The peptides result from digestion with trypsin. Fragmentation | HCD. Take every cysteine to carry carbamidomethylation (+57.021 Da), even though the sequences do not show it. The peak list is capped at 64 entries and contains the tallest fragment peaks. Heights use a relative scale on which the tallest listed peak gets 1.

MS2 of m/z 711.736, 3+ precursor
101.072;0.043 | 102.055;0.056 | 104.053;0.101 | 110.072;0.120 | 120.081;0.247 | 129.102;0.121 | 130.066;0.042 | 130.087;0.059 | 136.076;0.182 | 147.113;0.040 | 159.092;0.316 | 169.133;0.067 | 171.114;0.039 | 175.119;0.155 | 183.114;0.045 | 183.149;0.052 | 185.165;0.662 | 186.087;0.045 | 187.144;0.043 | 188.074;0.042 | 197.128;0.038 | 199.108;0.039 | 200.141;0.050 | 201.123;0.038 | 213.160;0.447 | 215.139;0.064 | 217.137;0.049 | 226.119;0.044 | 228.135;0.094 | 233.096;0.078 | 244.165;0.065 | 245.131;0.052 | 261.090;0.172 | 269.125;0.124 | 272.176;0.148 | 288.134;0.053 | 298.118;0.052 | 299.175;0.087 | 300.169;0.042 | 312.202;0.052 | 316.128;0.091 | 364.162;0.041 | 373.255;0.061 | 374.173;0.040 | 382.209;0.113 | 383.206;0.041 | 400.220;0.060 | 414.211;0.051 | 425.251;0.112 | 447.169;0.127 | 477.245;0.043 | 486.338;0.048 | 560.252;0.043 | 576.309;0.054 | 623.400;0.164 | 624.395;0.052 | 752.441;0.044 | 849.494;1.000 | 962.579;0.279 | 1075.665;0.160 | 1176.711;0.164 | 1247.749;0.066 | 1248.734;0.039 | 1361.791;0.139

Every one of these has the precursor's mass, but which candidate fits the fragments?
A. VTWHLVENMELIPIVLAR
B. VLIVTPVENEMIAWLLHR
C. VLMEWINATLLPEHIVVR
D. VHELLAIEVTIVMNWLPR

Choice C (VLMEWINATLLPEHIVVR). The counts of b and y ions that match are 2 for A, 2 for B, 14 for C and 2 for D.

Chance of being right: 99%
Assigned peaks: 175.119 -> y1 +R | 373.255 -> y3 +VV | 486.338 -> y4 +I | 623.400 -> y5 +H | 312.202 -> y5^2+ | 752.441 -> y6 +E | 849.494 -> y7 +P | 425.251 -> y7^2+ | 962.579 -> y8 +L | 1075.665 -> y9 +L | 1176.711 -> y10 +T | 1247.749 -> y11 +A | 1361.791 -> y12 +N | 213.160 -> b2 +VL | 185.165 -> a2 | 186.087 -> int NA | 187.144 -> int TL-28 | 197.128 -> int TL-18 | 200.141 -> int IN-28 | 215.139 -> int TL | 217.137 -> int LM-28 | 228.135 -> int IN | 233.096 -> int ME-28 | 245.131 -> int LM | 261.090 -> int ME | 272.176 -> int WI-28 | 288.134 -> int EW-28 | 298.118 -> int EW-18 | 300.169 -> int WI | 316.128 -> int EW | 364.162 -> int PEH | 374.173 -> int LME | 400.220 -> int INAT | 414.211 -> int WIN | 447.169 -> int MEW | 477.245 -> int LPEH | 560.252 -> int LMEW | 102.055 -> E immonium | 104.053 -> M immonium | 110.072 -> H immonium | 159.092 -> W immonium